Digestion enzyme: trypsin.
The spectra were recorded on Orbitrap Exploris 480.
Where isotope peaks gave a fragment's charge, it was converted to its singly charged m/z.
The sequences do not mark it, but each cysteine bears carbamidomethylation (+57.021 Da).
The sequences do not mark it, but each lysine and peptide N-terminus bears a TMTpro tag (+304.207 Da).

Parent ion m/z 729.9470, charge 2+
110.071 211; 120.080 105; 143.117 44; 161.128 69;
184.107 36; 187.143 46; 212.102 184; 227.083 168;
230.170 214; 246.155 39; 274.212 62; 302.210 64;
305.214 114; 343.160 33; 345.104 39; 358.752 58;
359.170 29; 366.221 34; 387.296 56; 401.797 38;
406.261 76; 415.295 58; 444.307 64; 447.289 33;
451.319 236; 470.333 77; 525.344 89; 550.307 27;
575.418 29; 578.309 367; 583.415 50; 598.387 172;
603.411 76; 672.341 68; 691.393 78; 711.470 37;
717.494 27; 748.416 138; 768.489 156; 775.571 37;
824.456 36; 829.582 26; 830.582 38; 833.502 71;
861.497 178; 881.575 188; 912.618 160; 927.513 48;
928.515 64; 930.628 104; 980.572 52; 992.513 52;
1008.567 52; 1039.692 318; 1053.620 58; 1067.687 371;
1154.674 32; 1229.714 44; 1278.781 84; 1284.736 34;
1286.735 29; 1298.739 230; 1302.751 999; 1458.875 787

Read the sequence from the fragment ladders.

The precursor at m/z 729.9470, charge 2+, has a neutral mass of 1457.879 Da.

y ladder from the C-terminus, baseline water + proton = 19.018:
y1 451.319: +432.301 = K(+304.21)
y2 598.387: +147.068 = F
y3 711.470: +113.083 = L/I
y4 768.489: +57.019 = G
y5 881.575: +113.086 = L/I
y7 1053.620: +172.045 = a mass that would fit D + G
What remains between the final y ion and the whole peptide (MH+)? 405.27 = T with the terminal +304.21

With a proton (1.007) as the starting point, the b ladder from the N-terminus reads:
b1 406.261: +405.254 = T with the terminal +304.21
b3 578.309: +172.048 = a mass that would fit D + G
b4 691.393: +113.084 = L/I
b5 748.416: +57.023 = G
b6 861.497: +113.081 = L/I
b7 1008.567: +147.070 = F
The whole peptide (MH+ - H2O) lies 432.31 above the last b ion, matching K(+304.21)

The steps fix T[172.048 Da]LGLFK, where a mass stands for residues that they leave open. Mass does not tell L from I, so L stands for either.

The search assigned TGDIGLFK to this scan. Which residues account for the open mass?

GD weighs 172.048, for the gap of 172.048.
Its calculated mass is 1457.874 Da, and the precursor gives 1457.879.

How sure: secure
Peaks accounted for:
1458.875	p
578.309	b3
451.319	y1
881.575	y5
861.497	b6
598.387	y2
768.489	y4
748.416	b5
305.214	tag ion
120.080	Imm-F
691.393	b4
406.261	b1
833.502	a6
1053.620	y7
980.572	a7
1008.567	b7
711.470	y3
343.160	internal GDIG